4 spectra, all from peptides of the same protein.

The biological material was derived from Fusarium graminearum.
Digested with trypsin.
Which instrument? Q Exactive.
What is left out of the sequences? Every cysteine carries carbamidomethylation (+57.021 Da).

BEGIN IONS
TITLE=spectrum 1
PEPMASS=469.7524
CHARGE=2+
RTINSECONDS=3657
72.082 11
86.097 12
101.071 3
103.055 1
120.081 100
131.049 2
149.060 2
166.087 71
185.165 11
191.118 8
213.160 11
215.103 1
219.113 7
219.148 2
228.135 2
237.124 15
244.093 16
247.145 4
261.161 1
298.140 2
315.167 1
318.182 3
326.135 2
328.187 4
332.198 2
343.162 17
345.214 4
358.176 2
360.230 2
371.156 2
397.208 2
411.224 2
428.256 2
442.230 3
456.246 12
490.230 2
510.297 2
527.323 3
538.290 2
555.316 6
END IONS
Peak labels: y1 at 166.087; y2 at 237.124; b2 at 213.160; b3 at 328.187; b4 at 456.246; b5 at 555.316; y2-H2O at 219.113; b5-NH3 at 538.290; a2 at 185.165; a5 at 527.323; internal VD at 215.103; internal VF-CO at 219.148; internal QV at 228.135; internal DQ at 244.093; internal VF at 247.145; internal VFA at 318.182; internal VDQ at 343.162; internal VDQV at 442.230; internal DQVF at 490.230; imm. V at 72.082; imm. L/I at 86.097; imm. Q at 101.071; imm. F at 120.081
Best match: LVDQVFAF
Probability correct: 99%

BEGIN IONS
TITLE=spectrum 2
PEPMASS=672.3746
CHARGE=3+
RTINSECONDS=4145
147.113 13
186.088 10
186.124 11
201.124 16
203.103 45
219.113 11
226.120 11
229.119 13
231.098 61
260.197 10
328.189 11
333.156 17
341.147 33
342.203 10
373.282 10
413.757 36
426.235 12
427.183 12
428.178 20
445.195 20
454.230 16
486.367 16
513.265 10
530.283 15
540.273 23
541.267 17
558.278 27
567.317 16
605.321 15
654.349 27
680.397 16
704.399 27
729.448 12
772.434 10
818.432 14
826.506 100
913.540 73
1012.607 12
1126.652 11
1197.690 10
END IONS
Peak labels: y1 at 147.113; y2 at 260.197; y3 at 373.282; y4 at 486.367; y6 at 729.448; y7 at 826.506; y7++ at 413.757; y8 at 913.540; y9 at 1012.607; y10 at 1126.652; y11 at 1197.690; b2 at 231.098; b4 at 445.195; b5 at 558.278; b7 at 818.432; b4-H2O at 427.183; b5-H2O at 540.273; a2 at 203.103; a5 at 530.283; internal AN at 186.088; internal EV-CO at 201.124; internal FA at 219.113; internal PQ at 226.120; internal EV at 229.119; internal VDL at 328.189; internal FAN at 333.156; internal PQD at 341.147; internal DLI at 342.203; internal SPQD at 428.178; internal PQDI at 454.230; internal PQDIL at 567.317; internal PQDILL at 680.397
Best match: TEVDLIFANVSPQDILLK
Probability correct: 99%

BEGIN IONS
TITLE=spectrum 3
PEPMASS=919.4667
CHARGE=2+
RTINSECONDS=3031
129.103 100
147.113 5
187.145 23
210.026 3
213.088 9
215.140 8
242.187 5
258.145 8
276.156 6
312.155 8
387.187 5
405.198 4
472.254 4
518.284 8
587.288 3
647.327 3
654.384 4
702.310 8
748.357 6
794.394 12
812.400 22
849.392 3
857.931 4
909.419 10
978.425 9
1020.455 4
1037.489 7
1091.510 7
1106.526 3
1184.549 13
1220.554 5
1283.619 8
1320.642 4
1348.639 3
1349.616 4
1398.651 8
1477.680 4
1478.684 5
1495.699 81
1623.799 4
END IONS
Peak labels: y1 at 147.113; y2 at 276.156; y3 at 405.198; y4 at 518.284; y5 at 647.327; y6 at 794.394; y7 at 909.419; y8 at 1037.489; y9 at 1184.549; y10 at 1283.619; y11 at 1398.651; y12 at 1495.699; y12++ at 748.357; y13 at 1623.799; y13++ at 812.400; b2 at 215.140; b6 at 654.384; b11 at 1320.642; y1-H2O at 129.103; y2-H2O at 258.145; y3-H2O at 387.187; y8-NH3 at 1020.455; y12-H2O at 1477.680; y12-NH3 at 1478.684; a2 at 187.145; internal PD at 213.088; internal LK at 242.187; internal PDV at 312.155; internal PDVFQ at 587.288; internal PDVFQD at 702.310
Best match: TLKPDVFQDFELEEK
Probability correct: 99%

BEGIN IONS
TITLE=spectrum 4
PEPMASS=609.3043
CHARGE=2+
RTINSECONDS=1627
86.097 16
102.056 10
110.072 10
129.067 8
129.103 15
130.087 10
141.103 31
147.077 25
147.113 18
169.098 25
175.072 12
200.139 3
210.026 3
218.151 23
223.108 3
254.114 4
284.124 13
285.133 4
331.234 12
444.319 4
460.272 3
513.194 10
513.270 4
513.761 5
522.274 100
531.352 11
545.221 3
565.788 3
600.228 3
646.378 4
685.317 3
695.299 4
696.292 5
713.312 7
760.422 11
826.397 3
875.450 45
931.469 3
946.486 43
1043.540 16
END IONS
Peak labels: y1 at 147.113; y2 at 218.151; y3 at 331.234; y4 at 444.319; y5 at 531.352; y6 at 646.378; y7 at 760.422; y8 at 875.450; y9 at 946.486; y10 at 1043.540; y10++ at 522.274; y11++ at 565.788; b2 at 175.072; y1-H2O at 129.103; y1-NH3 at 130.087; y2-H2O at 200.139; y10-H2O++ at 513.270; y10-NH3++ at 513.761; b3-H2O at 254.114; a2 at 147.077; internal PA-CO at 141.103; internal PA at 169.098; internal PAD at 284.124; internal PADND at 513.194; internal PADNDS at 600.228; imm. L/I at 86.097
Best match: SSPADNDSLLAK
Probability correct: 99%

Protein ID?
NADH-cytochrome b5 reductase (FUG_LOCUS245042, A0A2H3FXS3, Gibberella zeae).

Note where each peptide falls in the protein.
SSPADNDSLLAK (2-13), TLKPDVFQDFELEEK (61-75), TEVDLIFANVSPQDILLK (209-226), LVDQVFAF (307-314).

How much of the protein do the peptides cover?
Coverage = 53/314 residues = 17%.